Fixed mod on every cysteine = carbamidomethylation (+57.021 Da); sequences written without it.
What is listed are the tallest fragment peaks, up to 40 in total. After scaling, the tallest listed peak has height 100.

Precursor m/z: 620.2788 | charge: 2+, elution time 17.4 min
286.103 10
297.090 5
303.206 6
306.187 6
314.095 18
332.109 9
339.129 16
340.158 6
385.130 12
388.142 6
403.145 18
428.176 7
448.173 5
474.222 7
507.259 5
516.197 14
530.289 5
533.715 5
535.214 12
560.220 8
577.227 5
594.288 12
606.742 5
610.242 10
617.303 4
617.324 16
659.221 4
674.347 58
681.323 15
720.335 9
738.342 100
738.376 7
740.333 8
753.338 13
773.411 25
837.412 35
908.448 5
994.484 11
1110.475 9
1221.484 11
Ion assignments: 303.206 (y_3+ +VGK); 507.259 (y_5+ +GM(+15.99)); 594.288 (y_6+ +S); 681.323 (y_7+ +S); 738.342 (y_8+ +G); 837.412 (y_9+ +V); 908.448 (y_10+ +A); 332.109 (b_3+ +EDS); 403.145 (b_4+ +A); 530.289 (y_6-CH4SO+); 617.324 (y_7-CH4SO+); 674.347 (y_8-CH4SO+); 720.335 (y_8-H2O+); 773.411 (y_9-CH4SO+); 314.095 (b_3-H2O+); 385.130 (b_4-H2O+)
Best match: EDSAVGSSGM(+15.99)VGK (confident, 99%)
Mods: oxidation on M10
Chemical formula: C48H82N14O22S
Calculated monoisotopic mass: 1238.5449 Da
Mass error: -1.5 ppm
Backbone bonds with an ion: 7 of 12
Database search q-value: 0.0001
Measured neutral mass: 1238.543 Da

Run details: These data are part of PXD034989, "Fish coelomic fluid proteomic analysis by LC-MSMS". The peptides come from proteins digested with trypsin. Instrument for these spectra: timsTOF Pro.